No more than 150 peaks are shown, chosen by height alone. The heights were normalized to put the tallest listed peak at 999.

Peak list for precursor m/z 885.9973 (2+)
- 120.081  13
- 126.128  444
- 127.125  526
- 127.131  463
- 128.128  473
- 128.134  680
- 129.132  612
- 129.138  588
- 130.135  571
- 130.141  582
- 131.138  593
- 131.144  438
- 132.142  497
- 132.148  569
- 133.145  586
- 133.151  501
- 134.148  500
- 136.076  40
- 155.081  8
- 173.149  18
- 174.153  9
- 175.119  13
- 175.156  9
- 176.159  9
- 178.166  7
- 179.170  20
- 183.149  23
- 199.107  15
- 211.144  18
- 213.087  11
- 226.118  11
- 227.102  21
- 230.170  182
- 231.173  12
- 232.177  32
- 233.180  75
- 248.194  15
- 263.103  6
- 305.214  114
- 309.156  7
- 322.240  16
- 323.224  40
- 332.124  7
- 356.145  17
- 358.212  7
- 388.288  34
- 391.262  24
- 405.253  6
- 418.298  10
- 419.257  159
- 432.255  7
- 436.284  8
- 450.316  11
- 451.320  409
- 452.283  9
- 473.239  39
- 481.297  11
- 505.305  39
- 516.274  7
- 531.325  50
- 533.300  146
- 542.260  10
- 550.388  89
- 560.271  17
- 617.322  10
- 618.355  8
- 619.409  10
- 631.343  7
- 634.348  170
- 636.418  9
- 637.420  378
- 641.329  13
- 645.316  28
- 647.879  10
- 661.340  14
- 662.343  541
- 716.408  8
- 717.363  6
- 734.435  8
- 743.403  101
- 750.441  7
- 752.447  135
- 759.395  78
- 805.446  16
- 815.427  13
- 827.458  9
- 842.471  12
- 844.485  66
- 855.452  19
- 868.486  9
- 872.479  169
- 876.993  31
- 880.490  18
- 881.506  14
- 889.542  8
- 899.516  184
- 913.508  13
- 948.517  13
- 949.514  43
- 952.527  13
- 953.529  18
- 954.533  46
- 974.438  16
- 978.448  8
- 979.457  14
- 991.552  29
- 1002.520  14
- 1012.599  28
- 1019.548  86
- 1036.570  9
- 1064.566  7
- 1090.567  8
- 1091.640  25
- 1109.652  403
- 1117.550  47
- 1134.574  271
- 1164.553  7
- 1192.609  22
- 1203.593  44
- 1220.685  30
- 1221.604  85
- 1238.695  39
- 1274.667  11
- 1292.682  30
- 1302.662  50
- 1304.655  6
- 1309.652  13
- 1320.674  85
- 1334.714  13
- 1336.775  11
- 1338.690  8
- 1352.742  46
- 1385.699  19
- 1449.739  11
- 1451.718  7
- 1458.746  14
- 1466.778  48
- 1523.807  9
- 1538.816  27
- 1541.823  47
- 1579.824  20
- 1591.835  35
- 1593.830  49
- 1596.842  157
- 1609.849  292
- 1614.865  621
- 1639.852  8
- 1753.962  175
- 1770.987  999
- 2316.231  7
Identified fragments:
y1 +K[TMTpro]: 451.320
y2 +V: 550.388
y3 +S: 637.420
y4 +D: 752.447
y5 +F: 899.516
y6 +I: 1012.599
y7 +P: 1109.652
y8 +E: 1238.695
y9 +N: 1352.742
b1 +[TMTpro]-N: 419.257
b2 +N: 533.300
b3 +E: 662.343
b4 +P: 759.395
b5 +I: 872.479
b6 +F: 1019.548
b7 +D: 1134.574
b8 +S: 1221.604
b9 +V: 1320.674
y3-H2O: 619.409
y4-H2O: 734.435
y5-H2O: 881.506
y7-H2O: 1091.640
y8-H2O: 1220.685
b2-NH3: 516.274
b3-NH3: 645.316
b5-NH3: 855.452
b6-NH3: 1002.520
b7-NH3: 1117.550
b8-H2O: 1203.593
b9-H2O: 1302.662
a1: 391.262
a2: 505.305
a3: 634.348
a5: 844.485
a6: 991.552
a9: 1292.682
prec-H2O++: 876.993
prec: 1770.987
PI-CO internal: 183.149
EP-CO internal: 199.107
PI internal: 211.144
EP internal: 227.102
FD internal: 263.103
PIF internal: 358.212
PIFD internal: 473.239
PIFDS internal: 560.271
immonium F: 120.081
cleaved tag: 305.214
reporter ion: 126.128
reporter ion: 127.125
reporter ion: 127.131
reporter ion: 128.128
reporter ion: 128.134
reporter ion: 129.132
reporter ion: 129.138
reporter ion: 130.135
reporter ion: 130.141
reporter ion: 131.138
reporter ion: 131.144
reporter ion: 132.142
reporter ion: 132.148
reporter ion: 133.145
reporter ion: 133.151
reporter ion: 134.148
Candidates, best first:
- [TMTpro]-NNEPIFDSVK[TMTpro] - 0.99
Theoretical neutral mass: 1769.9809 Da | Precursor mass error: -0.5 ppm | Share of listed intensity explained: 83% | From protein: Titin (TTN, A0A9F5I8Y1) | Protein's organism: Python bivittatus | Stretches of unproven order: none

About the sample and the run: The biological source of the sample is Python bivittatus. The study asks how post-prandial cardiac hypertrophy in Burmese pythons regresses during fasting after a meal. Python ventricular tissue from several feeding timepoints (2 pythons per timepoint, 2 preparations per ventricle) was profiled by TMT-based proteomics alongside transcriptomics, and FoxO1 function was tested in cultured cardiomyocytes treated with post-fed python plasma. Sample conditions: material: heart ventricle tissue; mixed: pooled feeding timepoints (TMT multiplex). Proteins were digested with trypsin. Recorded on Q Exactive HF-X. Note that fragments of known charge are reported as if singly charged.